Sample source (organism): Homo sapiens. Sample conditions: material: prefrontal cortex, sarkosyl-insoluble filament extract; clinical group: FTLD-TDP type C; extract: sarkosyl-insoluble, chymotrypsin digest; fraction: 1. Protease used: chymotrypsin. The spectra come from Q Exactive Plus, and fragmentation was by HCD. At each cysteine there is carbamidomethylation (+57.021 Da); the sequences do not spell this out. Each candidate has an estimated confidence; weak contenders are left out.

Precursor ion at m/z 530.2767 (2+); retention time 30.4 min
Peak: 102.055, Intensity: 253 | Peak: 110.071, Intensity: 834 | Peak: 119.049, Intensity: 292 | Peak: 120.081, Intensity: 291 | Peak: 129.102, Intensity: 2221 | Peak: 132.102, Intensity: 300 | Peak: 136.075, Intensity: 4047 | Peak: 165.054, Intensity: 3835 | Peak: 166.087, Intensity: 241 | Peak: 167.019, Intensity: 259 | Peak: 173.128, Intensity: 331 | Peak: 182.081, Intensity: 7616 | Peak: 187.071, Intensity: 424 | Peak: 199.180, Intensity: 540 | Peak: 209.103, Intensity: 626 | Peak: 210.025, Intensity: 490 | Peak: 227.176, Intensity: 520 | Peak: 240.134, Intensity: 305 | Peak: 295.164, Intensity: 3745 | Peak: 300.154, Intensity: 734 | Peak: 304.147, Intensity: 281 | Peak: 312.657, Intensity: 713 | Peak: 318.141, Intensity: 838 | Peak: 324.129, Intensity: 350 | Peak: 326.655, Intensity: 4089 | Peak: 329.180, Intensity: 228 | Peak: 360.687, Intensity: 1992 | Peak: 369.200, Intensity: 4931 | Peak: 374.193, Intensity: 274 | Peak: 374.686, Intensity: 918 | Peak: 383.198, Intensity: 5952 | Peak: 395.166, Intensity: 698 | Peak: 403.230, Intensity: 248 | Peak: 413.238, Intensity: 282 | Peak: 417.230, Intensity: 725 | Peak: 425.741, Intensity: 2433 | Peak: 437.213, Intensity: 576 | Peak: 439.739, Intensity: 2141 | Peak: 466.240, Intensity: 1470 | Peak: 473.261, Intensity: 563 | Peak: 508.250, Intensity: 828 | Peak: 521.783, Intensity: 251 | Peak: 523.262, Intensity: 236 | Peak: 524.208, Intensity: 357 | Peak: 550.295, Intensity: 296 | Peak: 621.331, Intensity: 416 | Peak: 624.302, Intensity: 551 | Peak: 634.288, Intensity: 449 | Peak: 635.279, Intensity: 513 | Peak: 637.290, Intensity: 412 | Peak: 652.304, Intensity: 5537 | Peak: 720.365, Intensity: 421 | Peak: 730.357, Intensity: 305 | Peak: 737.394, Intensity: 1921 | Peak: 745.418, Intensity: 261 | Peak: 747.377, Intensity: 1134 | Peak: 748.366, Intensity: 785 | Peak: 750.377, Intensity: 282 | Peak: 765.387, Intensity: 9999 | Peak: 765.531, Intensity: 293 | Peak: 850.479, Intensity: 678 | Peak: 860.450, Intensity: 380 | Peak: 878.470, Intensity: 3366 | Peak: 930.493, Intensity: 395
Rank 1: KEAHGEILY
Confidence: 99%
Modifications: none | Elemental formula: C48H74N12O15 | Mass error: -0.8 ppm | Intensity explained: 71% | Protein match: Succinate-semialdehyde dehydrogenase, mitochondrial (ALDH5A1, P51649) | Residues: 151-159 | Taxon: Homo sapiens | Precursor neutral mass: 1058.539 Da
Peak identities:
  102.06 immonium E
  110.07 immonium H
  136.08 immonium Y
  182.08 y1
  187.07 int. GE
  199.18 int. IL-CO
  209.10 int. AH
  227.18 int. IL
  240.13 b2-H2O
  295.16 y2
  300.15 int. GEI
  318.14 b6-NH3++
  324.13 int. HGE
  326.66 b6++
  329.18 b3
  374.19 b7-H2O++
  374.69 b7-NH3++
  383.20 b7++
  395.17 int. EAHG
  413.24 int. GEIL
  437.21 int. HGEI
  439.74 b8++
  466.24 b4
  523.26 b5
  634.29 b6-H2O
  635.28 b6-NH3
  652.30 b6
  737.39 a7
  747.38 b7-H2O
  748.37 b7-NH3
  765.39 b7
  850.48 a8
  878.47 b8